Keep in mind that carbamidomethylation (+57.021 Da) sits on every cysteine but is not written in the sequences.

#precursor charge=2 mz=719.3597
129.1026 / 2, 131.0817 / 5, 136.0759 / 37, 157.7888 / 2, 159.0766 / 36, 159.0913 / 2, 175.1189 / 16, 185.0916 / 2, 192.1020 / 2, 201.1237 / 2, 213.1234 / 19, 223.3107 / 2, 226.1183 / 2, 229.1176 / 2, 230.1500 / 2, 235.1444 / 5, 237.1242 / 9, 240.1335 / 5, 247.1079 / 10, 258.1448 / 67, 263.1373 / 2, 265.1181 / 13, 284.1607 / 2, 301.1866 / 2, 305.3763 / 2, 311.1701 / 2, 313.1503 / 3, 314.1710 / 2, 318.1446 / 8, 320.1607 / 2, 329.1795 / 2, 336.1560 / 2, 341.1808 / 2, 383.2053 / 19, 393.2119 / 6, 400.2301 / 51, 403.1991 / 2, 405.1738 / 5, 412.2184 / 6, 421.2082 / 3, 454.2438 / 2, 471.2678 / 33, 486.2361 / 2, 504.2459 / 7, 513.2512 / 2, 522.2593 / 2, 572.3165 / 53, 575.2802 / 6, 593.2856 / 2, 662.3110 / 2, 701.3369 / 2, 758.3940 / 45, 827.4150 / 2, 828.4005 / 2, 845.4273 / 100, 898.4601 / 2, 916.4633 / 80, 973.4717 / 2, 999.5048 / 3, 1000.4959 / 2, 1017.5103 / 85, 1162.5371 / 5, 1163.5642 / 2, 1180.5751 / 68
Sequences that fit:
#1 TGVYTASWTAPQR (0.99)
PTMs: none | Formula: C64H96N18O20 | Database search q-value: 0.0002 | Source protein: Gfo/Idh/MocA-like oxidoreductase N-terminal domain-containing protein (BJF96_g6071, A0A2J8C1F0) | Protein positions: 276-288 | Neutral mass: 1436.705 Da | Order taken from the database: T1-G2, P11-Q12
Identified fragments: a2 = 131.0817 | Imm-Y = 136.0759 | b2 = 159.0766 | Imm-W = 159.0913 | y1 = 175.1189 | int(PQ) = 226.1183 | a3 = 230.1500 | int(VY-CO) = 235.1444 | int(YT-CO) = 237.1242 | b3-H2O = 240.1335 | int(YT-H2O) = 247.1079 | b3 = 258.1448 | int(VY) = 263.1373 | int(YT) = 265.1181 | int(YTA-H2O) = 318.1446 | int(GVY) = 320.1607 | int(YTA) = 336.1560 | y3-NH3 = 383.2053 | a4 = 393.2119 | y3 = 400.2301 | b4-H2O = 403.1991 | b4 = 421.2082 | y4-NH3 = 454.2438 | y4 = 471.2678 | b5-H2O = 504.2459 | b5 = 522.2593 | y5 = 572.3165 | b6-H2O = 575.2802 | b7-H2O = 662.3110 | y6 = 758.3940 | y7-H2O = 827.4150 | y7-NH3 = 828.4005 | y7 = 845.4273 | y8-H2O = 898.4601 | y8 = 916.4633 | y9-H2O = 999.5048 | y9 = 1017.5103 | y10 = 1180.5751

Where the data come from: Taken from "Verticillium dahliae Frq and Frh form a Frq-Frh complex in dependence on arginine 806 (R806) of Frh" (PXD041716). Biological source: Verticillium dahliae JR2. Recorded for this sample: strain: JR2; material: mycelium; medium: simulated xylem medium; time: 2 days; extract: GFP pull-down eluate. Protein cleavage by trypsin. Spectra from Q Exactive HF. The peak lists were processed by MaxQuant, which moves fragments of known charge to their 1+ m/z.